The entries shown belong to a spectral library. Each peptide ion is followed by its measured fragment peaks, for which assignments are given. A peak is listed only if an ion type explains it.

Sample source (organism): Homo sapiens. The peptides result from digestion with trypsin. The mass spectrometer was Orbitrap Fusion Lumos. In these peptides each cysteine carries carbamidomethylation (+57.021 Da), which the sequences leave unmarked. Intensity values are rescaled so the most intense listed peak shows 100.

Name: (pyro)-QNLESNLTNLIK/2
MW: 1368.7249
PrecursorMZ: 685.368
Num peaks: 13
129.102 36 y1-H2O
147.112 41 y1
260.196 29 y2
311.171 41 a3
329.181 21 int(NLT)
339.167 60 b3
468.213 21 b4
487.324 16 y4
588.372 59 y5
701.450 27 y6
815.500 34 y7
902.526 100 y8
1031.574 25 y9
Estimated probability: 98%